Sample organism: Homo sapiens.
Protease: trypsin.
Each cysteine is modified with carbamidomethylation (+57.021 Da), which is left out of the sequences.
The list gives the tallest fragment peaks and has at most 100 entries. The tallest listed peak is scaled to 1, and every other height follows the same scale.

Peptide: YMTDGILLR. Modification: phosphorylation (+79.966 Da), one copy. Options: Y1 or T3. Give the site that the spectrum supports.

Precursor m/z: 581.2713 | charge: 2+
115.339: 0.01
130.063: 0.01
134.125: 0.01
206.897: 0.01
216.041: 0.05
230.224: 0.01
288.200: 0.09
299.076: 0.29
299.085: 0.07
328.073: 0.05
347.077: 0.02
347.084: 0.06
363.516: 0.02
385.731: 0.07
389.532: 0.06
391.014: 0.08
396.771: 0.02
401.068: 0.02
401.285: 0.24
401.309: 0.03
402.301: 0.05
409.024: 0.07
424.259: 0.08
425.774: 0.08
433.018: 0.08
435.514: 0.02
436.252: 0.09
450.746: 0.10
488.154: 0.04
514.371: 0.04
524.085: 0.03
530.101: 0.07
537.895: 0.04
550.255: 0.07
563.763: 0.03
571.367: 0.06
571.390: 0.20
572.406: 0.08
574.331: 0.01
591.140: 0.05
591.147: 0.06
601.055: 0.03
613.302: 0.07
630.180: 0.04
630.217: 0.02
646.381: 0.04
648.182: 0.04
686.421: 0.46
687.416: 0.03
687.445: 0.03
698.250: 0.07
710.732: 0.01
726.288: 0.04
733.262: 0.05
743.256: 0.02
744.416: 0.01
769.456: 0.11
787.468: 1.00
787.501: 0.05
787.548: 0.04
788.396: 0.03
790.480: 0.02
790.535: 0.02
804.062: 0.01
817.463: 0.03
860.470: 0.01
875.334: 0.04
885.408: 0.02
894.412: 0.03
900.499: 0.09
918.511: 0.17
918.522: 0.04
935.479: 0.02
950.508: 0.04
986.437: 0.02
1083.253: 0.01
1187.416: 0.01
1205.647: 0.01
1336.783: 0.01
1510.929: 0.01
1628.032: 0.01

Modification at Y1 explains y7 at 787.468 and y8 at 918.511; modification at T3 does not. The residue carrying it is Y1: Y[Phospho]MTDGILLR.

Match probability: 99%
Peak identities: 216.041 [a1], 288.200 [y2], 347.084 [a2], 385.731 [y7-NH3²⁺], 401.285 [y3], 450.746 [y8-H2O²⁺], 514.371 [y4], 571.390 [y5], 591.147 [b4], 648.182 [b5], 686.421 [y6], 743.256 [b6-H2O], 769.456 [y7-H2O], 787.468 [y7], 900.499 [y8-H2O], 918.511 [y8]